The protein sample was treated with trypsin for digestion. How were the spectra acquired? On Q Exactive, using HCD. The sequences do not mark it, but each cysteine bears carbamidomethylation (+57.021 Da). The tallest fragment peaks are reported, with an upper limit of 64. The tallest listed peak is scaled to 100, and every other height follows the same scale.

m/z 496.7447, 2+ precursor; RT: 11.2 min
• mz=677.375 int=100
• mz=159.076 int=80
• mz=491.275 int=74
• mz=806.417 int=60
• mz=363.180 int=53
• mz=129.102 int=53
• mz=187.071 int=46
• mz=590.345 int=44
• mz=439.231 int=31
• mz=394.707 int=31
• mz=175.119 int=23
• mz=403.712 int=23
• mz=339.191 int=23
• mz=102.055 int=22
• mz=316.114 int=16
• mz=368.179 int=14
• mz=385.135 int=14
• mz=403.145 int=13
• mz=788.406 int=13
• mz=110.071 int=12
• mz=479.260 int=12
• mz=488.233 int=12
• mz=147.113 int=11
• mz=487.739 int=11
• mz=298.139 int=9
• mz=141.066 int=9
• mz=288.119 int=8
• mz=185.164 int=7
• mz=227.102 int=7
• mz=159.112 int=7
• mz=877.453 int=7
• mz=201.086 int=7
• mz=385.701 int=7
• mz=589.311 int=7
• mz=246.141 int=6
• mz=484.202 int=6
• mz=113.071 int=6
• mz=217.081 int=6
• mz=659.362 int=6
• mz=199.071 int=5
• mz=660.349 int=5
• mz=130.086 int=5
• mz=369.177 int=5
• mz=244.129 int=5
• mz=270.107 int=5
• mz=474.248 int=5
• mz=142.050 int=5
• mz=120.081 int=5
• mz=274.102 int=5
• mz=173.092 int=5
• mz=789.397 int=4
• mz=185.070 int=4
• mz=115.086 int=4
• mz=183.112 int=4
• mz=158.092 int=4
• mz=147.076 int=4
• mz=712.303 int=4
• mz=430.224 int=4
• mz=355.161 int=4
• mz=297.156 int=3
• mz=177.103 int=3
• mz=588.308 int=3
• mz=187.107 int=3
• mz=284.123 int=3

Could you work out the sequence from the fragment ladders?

The neutral mass calculated from the precursor m/z 496.7447 and charge 2+ is 991.475 Da.

y ions read from the C-terminal end; the starting point is water plus a proton (19.018):
y1 175.119: +156.101 = R
y3 363.180: +188.061 = a gap (could be G + M, or S + T, in either order)
y4 491.275: +128.095 = K
y5 590.345: +99.070 = V
y6 677.375: +87.030 = S
y7 806.417: +129.042 = E
y8 877.453: +71.036 = A
End of the y ladder to MH+: 115.03 = maybe D

Here is the b series, read from the N-terminus and starting from a proton (1.007):
b? 187.071: +186.064 = a gap (could be W, or A + D, or E + G, in either order)
b? 316.114: +129.043 = E
b? 403.145: +87.031 = S

So far the sequence reads (115.03 Da)AESVK(188.061 Da)R, with masses in place of the unread parts.

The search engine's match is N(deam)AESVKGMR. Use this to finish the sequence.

115.03: N(deam), 115.027 by calculation
188.061: GM, 188.062 by calculation
Peptide mass: 991.476 Da (calculated).

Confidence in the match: 99%
Fragment ions:
mz,ion
175.119,y1
363.180,y3
491.275,y4
246.141,y4++
590.345,y5
677.375,y6
339.191,y6++
806.417,y7
403.712,y7++
877.453,y8
439.231,y8++
187.071,b2
316.114,b3
403.145,b4
158.092,y1-NH3
474.248,y4-NH3
659.362,y6-H2O
660.349,y6-NH3
788.406,y7-H2O
789.397,y7-NH3
394.707,y7-H2O++
430.224,y8-H2O++
385.135,b4-H2O
484.202,b5-H2O
159.076,a2
288.119,a3
487.739,precursor-H2O++
488.233,precursor-NH3++
159.112,internal SV-CO
173.092,internal AE-CO
187.107,internal SV
199.071,internal ES-H2O
201.086,internal AE
217.081,internal ES
102.055,immonium E